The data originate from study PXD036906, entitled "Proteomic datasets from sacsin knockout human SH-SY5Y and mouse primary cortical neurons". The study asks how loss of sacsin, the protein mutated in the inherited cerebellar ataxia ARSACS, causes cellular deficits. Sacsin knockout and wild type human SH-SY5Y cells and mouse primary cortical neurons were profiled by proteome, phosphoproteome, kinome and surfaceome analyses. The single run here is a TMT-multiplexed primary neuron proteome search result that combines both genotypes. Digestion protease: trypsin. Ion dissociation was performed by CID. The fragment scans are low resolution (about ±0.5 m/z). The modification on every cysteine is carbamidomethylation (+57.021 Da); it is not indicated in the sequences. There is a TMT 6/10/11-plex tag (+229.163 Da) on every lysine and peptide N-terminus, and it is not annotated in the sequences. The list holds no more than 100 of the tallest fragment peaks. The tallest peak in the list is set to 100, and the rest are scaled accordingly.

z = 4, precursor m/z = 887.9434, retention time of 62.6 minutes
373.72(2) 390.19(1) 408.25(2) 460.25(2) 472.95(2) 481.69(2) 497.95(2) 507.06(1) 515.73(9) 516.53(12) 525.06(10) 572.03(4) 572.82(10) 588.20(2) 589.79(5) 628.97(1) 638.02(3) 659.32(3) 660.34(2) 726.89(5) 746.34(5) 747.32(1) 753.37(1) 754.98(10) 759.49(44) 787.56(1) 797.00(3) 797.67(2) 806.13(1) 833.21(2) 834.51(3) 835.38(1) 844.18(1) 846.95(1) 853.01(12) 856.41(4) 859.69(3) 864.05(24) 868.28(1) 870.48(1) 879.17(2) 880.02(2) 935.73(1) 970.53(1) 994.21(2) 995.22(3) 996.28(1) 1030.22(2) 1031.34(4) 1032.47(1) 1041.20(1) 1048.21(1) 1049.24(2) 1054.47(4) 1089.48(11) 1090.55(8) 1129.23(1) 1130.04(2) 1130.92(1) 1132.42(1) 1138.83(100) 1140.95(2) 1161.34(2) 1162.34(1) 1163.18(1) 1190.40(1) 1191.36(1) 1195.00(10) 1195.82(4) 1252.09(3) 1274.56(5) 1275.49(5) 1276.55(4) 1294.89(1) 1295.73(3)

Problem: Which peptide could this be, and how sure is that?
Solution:
1. MVQASSQSLLPPAQDRPRS[Phospho]PVPSAFSDQSR (prob. 0.90)

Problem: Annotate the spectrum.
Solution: 525.06 is b8++, 588.20 is b3, 589.79 is y15+++, 659.32 is b4, 746.34 is b5, 747.32 is b5 M+1, 759.49 is y20+++, 1089.48 is y19++, 1195.00 is y21++, 1274.56 is b10

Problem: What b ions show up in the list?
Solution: b3, b4, b5, b8 and b10.

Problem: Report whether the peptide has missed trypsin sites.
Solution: 1: after R18.

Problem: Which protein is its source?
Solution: Serine/arginine repetitive matrix protein 2 (Srrm2, Q8BTI8), residues 2386 to 2415.

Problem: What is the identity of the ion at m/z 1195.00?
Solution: Identity of m/z 1195.00: y21++ - the last 21 residues (LPPAQDRPRSPVPSAFSDQSR), charge 2+.